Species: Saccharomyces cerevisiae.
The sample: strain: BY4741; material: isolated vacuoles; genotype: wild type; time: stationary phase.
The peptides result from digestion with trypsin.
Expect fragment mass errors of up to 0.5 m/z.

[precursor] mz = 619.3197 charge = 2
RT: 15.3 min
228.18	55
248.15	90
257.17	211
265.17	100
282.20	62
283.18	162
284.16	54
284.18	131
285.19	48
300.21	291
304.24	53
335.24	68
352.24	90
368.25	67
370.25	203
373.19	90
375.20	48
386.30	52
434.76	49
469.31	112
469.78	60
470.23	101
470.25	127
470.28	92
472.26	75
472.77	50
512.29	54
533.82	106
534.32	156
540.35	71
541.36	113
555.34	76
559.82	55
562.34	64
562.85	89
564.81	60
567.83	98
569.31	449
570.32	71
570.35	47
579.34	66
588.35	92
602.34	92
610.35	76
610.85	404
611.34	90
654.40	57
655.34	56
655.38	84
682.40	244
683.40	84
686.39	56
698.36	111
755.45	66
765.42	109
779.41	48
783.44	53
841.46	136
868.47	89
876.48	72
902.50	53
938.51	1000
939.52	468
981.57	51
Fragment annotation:
mz,ion
257.17,y2 +TH
370.25,y3 +L
469.31,y4 +V
540.35,y5 +A
655.38,y6 +D
841.46,y7 +W
938.51,y8 +P
469.78,y8²⁺
533.82,y9²⁺ +K
562.34,y10²⁺ +G
300.21,b3 +NGK
698.36,b6 +PWD
868.47,b8 +AV
981.57,b9 +L
352.24,y3-H2O
282.20,b3-H2O
283.18,b3-NH3
555.34,a5
610.35,parent-H2O²⁺
939.52,y8 iso1
Ranking:
#1 NGKPWDAVLTH 99%
Modified residues: none | Elemental formula: C56H84N16O16 | Theoretical neutral mass: 1236.6251 Da | Precursor error: -0.2 ppm | Bonds covered: 9 of 10 | From protein: Aconitate hydratase, mitochondrial (ACO1, P19414) | Protein positions: 743-753 | Residues whose order the peaks leave open: T10-H11